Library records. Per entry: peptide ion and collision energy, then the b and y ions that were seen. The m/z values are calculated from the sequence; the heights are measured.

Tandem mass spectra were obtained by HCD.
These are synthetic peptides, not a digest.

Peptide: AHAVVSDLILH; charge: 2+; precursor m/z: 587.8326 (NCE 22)
BEGIN PEAKS
(156.077 44.0) "y1"
(209.103 100.0) "b2"
(269.161 23.0) "y2"
(280.140 54.0) "b3"
(379.209 37.0) "b4"
(382.245 3.0) "y3"
(397.214 1.0) "b8 2+"
(453.756 3.0) "b9 2+"
(478.277 19.0) "b5"
(495.329 7.0) "y4"
(552.314 28.0) "y10 2+"
(565.309 5.0) "b6"
(610.356 4.0) "y5"
(680.336 6.0) "b7"
(697.388 21.0) "y6"
(793.420 11.0) "b8"
(796.456 32.0) "y7"
(895.525 31.0) "y8"
(906.504 21.0) "b9"
(966.562 75.0) "y9"
(1019.588 22.0) "b10"
END PEAKS

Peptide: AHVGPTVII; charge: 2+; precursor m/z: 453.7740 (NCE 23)
BEGIN PEAKS
(132.102 22.0) "y1"
(245.186 21.0) "y2"
(308.172 2.0) "b3"
(331.685 5.0) "b7 2+"
(365.193 1.0) "b4"
(388.227 5.0) "b8 2+"
(563.294 7.0) "b6"
(662.362 100.0) "b7"
(775.446 40.0) "b8"
END PEAKS

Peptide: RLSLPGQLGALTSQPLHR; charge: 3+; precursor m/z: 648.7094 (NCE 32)
BEGIN PEAKS
(175.119 25.0) "y1"
(261.661 13.0) "y4 2+"
(284.184 6.0) "b5 2+"
(312.178 11.0) "y2"
(312.695 3.0) "b6 2+"
(369.206 6.0) "y6 2+"
(376.724 23.0) "b7 2+"
(419.730 14.0) "y7 2+"
(425.262 7.0) "y3"
(433.266 27.0) "b8 2+"
(461.777 61.0) "b9 2+"
(470.309 66.0) "b4"
(476.272 14.0) "y8 2+"
(497.296 28.0) "b10 2+"
(511.791 2.0) "y9 2+"
(522.315 100.0) "y4"
(540.301 9.0) "y10 2+"
(553.838 5.0) "b11 2+"
(596.844 6.0) "y11 2+"
(604.362 13.0) "b12 2+"
(624.383 19.0) "b6"
(647.878 2.0) "b13 2+"
(650.373 25.0) "y5"
(737.405 68.0) "y6"
(737.910 4.0) "y14 2+"
(752.441 92.0) "b7"
(838.453 95.0) "y7"
(865.525 19.0) "b8"
(922.547 24.0) "b9"
(951.537 36.0) "y8"
(993.584 61.0) "b10"
(1022.574 16.0) "y9"
(1079.596 47.0) "y10"
(1106.668 15.0) "b11"
(1192.680 9.0) "y11"
(1207.716 3.0) "b12"
(1294.748 4.0) "b13"
(1377.760 2.0) "y13"
(1422.806 3.0) "b14"
END PEAKS

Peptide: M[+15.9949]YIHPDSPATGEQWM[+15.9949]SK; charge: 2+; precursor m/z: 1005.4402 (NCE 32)
BEGIN PEAKS
(147.113 9.8) "y1"
(234.145 32.8) "y2"
(311.106 60.6) "b2"
(381.180 37.7) "y3"
(424.190 100.0) "b3"
(561.249 93.5) "b4"
(567.260 26.2) "y4"
(658.285 9.8) "b12 2+"
(695.318 16.4) "y5"
(725.319 8.2) "y13 2+"
(773.329 18.0) "b6"
(793.849 31.2) "y14 2+"
(815.354 3.3) "b14 2+"
(824.361 4.9) "y6"
(850.391 6.6) "y15 2+"
(860.361 11.5) "b7"
(881.382 11.5) "y7"
(982.430 13.1) "y8"
(1028.451 11.5) "b9"
(1129.498 4.9) "b10"
(1150.520 19.7) "y10"
(1186.520 4.9) "b11"
(1237.552 22.9) "y11"
(1315.562 9.8) "b12"
(1352.579 6.6) "y12"
(1443.621 16.4) "b13"
(1449.631 82.0) "y13"
(1586.690 11.5) "y14"
END PEAKS

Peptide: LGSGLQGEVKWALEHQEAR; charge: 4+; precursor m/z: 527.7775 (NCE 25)
BEGIN PEAKS
(171.113 13.0) "b2"
(175.119 2.0) "y1"
(246.156 3.0) "y2"
(258.145 4.0) "b3"
(315.166 2.0) "b4"
(320.662 2.0) "y5 2+"
(375.199 1.0) "y3"
(456.246 3.0) "y11 3+"
(477.244 1.0) "y8 2+"
(499.260 2.0) "y12 3+"
(503.257 2.0) "y4"
(518.267 3.0) "y13 3+"
(560.953 10.0) "y14 3+"
(570.283 6.0) "y9 2+"
(598.648 4.0) "y15 3+"
(617.655 16.0) "y16 3+"
(634.331 2.0) "y10 2+"
(646.666 66.0) "y17 3+"
(665.673 100.0) "y18 3+"
(683.865 4.0) "y11 2+"
(748.386 1.0) "y12 2+"
(769.359 1.0) "y6"
(776.897 15.0) "y13 2+"
(840.926 9.0) "y14 2+"
(841.441 5.0) "b9"
(897.468 2.0) "y15 2+"
(953.480 1.0) "y8"
END PEAKS

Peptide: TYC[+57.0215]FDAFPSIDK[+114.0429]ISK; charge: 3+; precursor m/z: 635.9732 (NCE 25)
BEGIN PEAKS
(147.113 3.0) "y1"
(234.145 6.0) "y2"
(265.118 16.0) "b2"
(347.229 2.0) "y3"
(409.243 2.0) "y6 2+"
(425.149 6.0) "b3"
(501.285 100.0) "y8 2+"
(574.819 7.0) "y9 2+"
(589.367 5.0) "y4"
(667.851 2.0) "y11 2+"
(687.244 4.0) "b5"
(704.394 16.0) "y5"
(741.385 7.0) "y12 2+"
(758.281 19.0) "b6"
(817.478 9.0) "y6"
(821.401 32.0) "y13 2+"
(902.932 2.0) "y14 2+"
(904.510 17.0) "y7"
(905.350 9.0) "b7"
(1001.563 71.0) "y8"
(1148.631 5.0) "y9"
(1219.668 2.0) "y10"
(1334.695 2.0) "y11"
END PEAKS

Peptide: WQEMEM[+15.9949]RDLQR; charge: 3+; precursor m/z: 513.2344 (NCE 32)
BEGIN PEAKS
(175.119 30.8) "y1"
(303.178 7.7) "y2"
(315.145 11.5) "b2"
(344.198 3.8) "y5 2+"
(416.262 44.2) "y3"
(417.716 26.9) "y6 2+"
(482.237 15.4) "y7 2+"
(531.289 11.5) "y4"
(547.758 34.6) "y8 2+"
(612.279 100.0) "y9 2+"
(676.308 78.9) "y10 2+"
END PEAKS

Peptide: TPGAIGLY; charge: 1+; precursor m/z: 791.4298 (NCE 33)
BEGIN PEAKS
(182.081 22.0) "y1"
(199.108 13.0) "b2"
(256.129 33.0) "b3"
(295.165 20.0) "y2"
(327.166 100.0) "b4"
(352.187 6.0) "y3"
(440.250 34.0) "b5"
(465.271 8.0) "y4"
(497.272 66.0) "b6"
(593.329 4.0) "y6"
(610.356 34.0) "b7"
(690.382 14.0) "y7"
END PEAKS

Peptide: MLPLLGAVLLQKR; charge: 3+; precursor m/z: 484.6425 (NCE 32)
BEGIN PEAKS
(175.119 12.0) "y1"
(245.132 23.0) "b2"
(272.682 6.0) "y4 2+"
(303.214 8.0) "y2"
(329.224 10.0) "y5 2+"
(378.758 7.0) "y6 2+"
(414.277 7.0) "y7 2+"
(431.272 24.0) "y3"
(442.787 36.0) "y8 2+"
(499.329 88.0) "y9 2+"
(544.357 42.0) "y4"
(555.872 39.0) "y10 2+"
(604.398 100.0) "y11 2+"
(657.441 44.0) "y5"
(660.940 4.0) "y12 2+"
(756.509 29.0) "y6"
(827.546 13.0) "y7"
(884.568 74.0) "y8"
(997.652 63.0) "y9"
(1110.736 9.0) "y10"
END PEAKS

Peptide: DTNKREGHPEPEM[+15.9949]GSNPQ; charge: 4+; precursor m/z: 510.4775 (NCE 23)
BEGIN PEAKS
(147.076 13.0) "y1"
(244.129 100.0) "y2"
(358.172 2.0) "y3"
(388.851 13.0) "b10 3+"
(421.202 2.0) "b11 3+"
(464.216 9.0) "b12 3+"
(469.726 19.0) "b8 2+"
(502.226 20.0) "y5"
(513.228 22.0) "b13 3+"
(532.235 28.0) "b14 3+"
(561.246 14.0) "b15 3+"
(582.773 50.0) "b10 2+"
(599.260 63.0) "b16 3+"
(695.821 15.0) "b12 2+"
(769.339 15.0) "b13 2+"
(797.849 22.0) "b14 2+"
(841.365 10.0) "b15 2+"
(875.356 2.0) "y8"
(898.387 8.0) "b16 2+"
(938.444 2.0) "b8"
END PEAKS

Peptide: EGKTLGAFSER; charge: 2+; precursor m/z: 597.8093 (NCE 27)
BEGIN PEAKS
(175.119 8.0) "y1"
(304.162 2.0) "y2"
(315.166 12.0) "b3"
(391.194 7.0) "y3"
(416.214 18.0) "b4"
(504.777 25.0) "y9 2+"
(529.298 15.0) "b5"
(533.288 24.0) "y10 2+"
(538.262 16.0) "y4"
(586.320 2.0) "b6"
(609.299 15.0) "y5"
(657.357 2.0) "b7"
(666.321 100.0) "y6"
(779.405 52.0) "y7"
(804.425 1.0) "b8"
(880.452 75.0) "y8"
(1008.547 1.0) "y9"
(1020.500 2.0) "b10"
END PEAKS